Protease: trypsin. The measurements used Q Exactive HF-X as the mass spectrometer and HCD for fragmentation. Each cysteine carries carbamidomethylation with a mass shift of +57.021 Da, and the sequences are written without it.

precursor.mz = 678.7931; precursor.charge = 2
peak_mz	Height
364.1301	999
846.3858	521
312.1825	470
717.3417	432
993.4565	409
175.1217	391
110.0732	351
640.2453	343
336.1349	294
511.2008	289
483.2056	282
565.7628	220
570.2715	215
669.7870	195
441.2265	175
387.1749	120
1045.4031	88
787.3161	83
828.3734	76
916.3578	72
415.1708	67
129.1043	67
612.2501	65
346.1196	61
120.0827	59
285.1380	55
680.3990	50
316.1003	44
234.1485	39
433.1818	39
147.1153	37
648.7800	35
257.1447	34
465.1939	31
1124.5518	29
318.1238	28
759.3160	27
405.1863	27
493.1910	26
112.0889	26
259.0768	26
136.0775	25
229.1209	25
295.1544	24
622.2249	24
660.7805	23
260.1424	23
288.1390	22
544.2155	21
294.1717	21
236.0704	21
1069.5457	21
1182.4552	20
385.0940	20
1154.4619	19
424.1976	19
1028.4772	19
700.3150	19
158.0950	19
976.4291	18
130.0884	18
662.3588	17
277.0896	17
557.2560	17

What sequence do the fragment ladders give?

For the precursor at m/z 678.7931 in charge state 2+, the neutral mass is 1355.572 Da.

The y series is read from the C-terminus and starts from water plus a proton (19.018):
y1 175.1217: +156.1039 = R
y2 312.1825: +137.0608 = H
y3 441.2265: +129.0440 = E
y4 570.2715: +129.0450 = E
y5 717.3417: +147.0702 = F
y6 846.3858: +129.0441 = E
y7 993.4565: +147.0707 = F
Step from the last y ion to MH+: 363.12 = an open gap

b-ion ladder, read starting at the N-terminus, from a single proton (1.007):
b(n) 364.1301: +363.1228 = an open gap
b(n) 511.2008: +147.0707 = F
b(n) 640.2453: +129.0445 = E
b(n) 787.3161: +147.0708 = F
b(n) 916.3578: +129.0417 = E
b(n) 1045.4031: +129.0453 = E
b(n) 1182.4552: +137.0521 = H
Step from the final b ion to the whole peptide (MH+ - H2O): 156.11 = R

These singly charged ions give only part of the sequence: [363.1228]FEFEEHR.

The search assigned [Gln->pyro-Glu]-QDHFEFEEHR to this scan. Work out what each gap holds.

363.1228 Da is [Gln->pyro-Glu]-QDH, whose residues add up to 363.118.
Whole peptide: calculated 1355.553 Da, measured 1355.572.

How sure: 99%
Explained peaks: 110.0732 -> imm. H, 112.0889 -> imm. R-NH3, 120.0827 -> imm. F, 158.0950 -> y1-NH3, 175.1217 -> y1, 257.1447 -> int. HF-CO, 285.1380 -> int. HF, 294.1717 -> y2-H2O, 295.1544 -> y2-NH3, 312.1825 -> y2, 336.1349 -> a3, 346.1196 -> b3-H2O, 364.1301 -> b3, 424.1976 -> y3-NH3, 441.2265 -> y3, 483.2056 -> a4, 493.1910 -> b4-H2O, 511.2008 -> b4, 565.7628 -> y8(2+), 570.2715 -> y4, 612.2501 -> a5, 640.2453 -> b5, 669.7870 -> p-H2O(2+), 700.3150 -> y5-NH3, 717.3417 -> y5, 759.3160 -> a6, 787.3161 -> b6, 828.3734 -> y6-H2O, 846.3858 -> y6, 916.3578 -> b7, 976.4291 -> y7-NH3, 993.4565 -> y7, 1045.4031 -> b8, 1182.4552 -> b9